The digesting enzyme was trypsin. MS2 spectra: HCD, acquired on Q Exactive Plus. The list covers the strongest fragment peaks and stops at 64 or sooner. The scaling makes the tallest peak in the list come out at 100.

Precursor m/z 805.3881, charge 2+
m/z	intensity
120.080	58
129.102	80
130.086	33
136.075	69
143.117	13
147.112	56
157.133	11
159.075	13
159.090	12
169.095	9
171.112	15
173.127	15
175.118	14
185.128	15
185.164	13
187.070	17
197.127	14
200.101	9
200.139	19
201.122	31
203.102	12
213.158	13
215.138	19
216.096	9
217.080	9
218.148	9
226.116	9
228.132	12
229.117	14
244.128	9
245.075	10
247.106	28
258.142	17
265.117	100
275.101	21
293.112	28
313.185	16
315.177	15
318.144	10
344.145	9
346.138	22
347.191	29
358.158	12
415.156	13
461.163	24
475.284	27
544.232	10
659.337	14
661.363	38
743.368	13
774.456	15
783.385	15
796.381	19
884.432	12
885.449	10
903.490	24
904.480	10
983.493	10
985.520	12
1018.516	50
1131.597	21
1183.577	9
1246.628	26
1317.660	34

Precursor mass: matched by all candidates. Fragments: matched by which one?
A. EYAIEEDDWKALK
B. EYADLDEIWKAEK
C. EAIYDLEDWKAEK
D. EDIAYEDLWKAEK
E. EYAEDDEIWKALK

Which one? B, EYADLDEIWKAEK. How many b and y ions match? 5 for A, 12 for B, 5 for C, 8 for D and 5 for E.

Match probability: 99%
Peaks accounted for: 265.117 (a2), 129.102 (y1-H2O), 136.075 (imm. Y), 147.112 (y1), 1018.516 (y8), 661.363 (y5), 1317.660 (y11), 130.086 (y1-NH3), 201.122 (int. DL-CO), 347.191 (y3), 293.112 (b2), 475.284 (y4), 1246.628 (y10), 461.163 (b4-H2O), 903.490 (y7), 346.138 (b3-H2O), 1131.597 (y9), 275.101 (b2-H2O), 796.381 (parent-H2O²⁺), 200.139 (int. KA), 187.070 (int. AD), 258.142 (y2-H2O), 774.456 (y6), 229.117 (int. DL), 659.337 (y11²⁺), 159.075 (int. AD-CO), 358.158 (int. LDE), 159.090 (imm. W), 245.075 (int. DE), 344.145 (int. DLD), 217.080 (int. DE-CO)